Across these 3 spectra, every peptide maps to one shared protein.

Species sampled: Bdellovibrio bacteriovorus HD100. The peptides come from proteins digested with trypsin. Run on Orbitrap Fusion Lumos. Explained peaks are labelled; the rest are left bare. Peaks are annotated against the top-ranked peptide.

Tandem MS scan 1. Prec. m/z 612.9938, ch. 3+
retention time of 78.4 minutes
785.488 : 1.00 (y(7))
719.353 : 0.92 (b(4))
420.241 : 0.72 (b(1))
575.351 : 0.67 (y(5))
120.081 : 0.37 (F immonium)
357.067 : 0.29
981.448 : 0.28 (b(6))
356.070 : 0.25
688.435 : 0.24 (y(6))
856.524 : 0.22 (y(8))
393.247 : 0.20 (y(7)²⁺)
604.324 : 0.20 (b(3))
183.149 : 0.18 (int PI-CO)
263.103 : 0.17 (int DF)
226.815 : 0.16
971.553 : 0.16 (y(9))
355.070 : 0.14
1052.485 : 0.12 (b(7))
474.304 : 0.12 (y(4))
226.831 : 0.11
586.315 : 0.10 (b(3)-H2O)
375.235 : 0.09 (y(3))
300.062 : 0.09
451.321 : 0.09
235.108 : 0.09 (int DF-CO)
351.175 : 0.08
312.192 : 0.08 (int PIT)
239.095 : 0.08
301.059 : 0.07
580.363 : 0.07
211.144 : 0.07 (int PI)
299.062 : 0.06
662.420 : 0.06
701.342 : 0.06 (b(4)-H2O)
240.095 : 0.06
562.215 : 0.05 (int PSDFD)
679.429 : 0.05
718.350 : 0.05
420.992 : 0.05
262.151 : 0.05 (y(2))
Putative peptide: (tmtpro)-DPSDFDAPITVLSR
Match confidence: 99%

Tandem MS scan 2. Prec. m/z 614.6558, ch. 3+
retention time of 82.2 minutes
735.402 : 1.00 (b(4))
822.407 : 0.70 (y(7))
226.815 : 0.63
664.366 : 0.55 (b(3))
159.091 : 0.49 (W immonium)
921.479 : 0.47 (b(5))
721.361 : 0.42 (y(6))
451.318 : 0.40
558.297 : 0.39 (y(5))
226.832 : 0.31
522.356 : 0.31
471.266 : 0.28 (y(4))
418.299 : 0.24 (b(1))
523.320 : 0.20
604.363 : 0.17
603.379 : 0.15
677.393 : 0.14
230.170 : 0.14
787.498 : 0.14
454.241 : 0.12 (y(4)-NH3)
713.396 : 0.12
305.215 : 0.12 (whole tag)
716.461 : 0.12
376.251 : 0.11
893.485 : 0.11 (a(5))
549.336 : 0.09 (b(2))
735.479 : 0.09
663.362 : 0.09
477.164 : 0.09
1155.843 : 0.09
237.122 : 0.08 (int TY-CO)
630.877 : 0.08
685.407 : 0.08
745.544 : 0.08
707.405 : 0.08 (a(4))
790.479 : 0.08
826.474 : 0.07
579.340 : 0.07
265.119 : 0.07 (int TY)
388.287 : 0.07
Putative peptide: (tmtpro)-LMDAWVTYSPAQR
Match confidence: 99%

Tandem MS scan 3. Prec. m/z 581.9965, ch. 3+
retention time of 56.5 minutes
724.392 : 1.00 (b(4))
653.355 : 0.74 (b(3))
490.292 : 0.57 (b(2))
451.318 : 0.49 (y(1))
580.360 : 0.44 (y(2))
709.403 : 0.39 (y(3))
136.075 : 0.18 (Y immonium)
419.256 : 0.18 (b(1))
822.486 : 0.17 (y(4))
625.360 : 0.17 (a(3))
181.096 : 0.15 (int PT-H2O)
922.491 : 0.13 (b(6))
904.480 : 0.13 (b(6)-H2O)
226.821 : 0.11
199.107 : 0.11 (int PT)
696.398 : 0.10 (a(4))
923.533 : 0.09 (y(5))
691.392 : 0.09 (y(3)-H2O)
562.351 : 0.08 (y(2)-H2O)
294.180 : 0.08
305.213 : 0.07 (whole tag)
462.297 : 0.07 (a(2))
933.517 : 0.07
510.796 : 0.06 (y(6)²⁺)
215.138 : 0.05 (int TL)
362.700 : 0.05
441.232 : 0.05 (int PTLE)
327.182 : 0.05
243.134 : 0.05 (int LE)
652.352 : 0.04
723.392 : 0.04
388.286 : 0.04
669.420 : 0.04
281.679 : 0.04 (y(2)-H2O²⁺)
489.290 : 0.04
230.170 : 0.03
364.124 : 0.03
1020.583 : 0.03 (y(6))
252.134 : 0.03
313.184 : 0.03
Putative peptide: (tmtpro)-NAYAPTLEEK(tmtpro)
Match confidence: 99%

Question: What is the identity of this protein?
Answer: Uncharacterized protein (Bd0086, Q6MRJ3).

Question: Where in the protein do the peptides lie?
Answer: DPSDFDAPITVLSR (137-150), NAYAPTLEEK (276-285), LMDAWVTYSPAQR (535-547).

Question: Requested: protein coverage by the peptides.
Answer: 37 of the 692 residues, or 5%.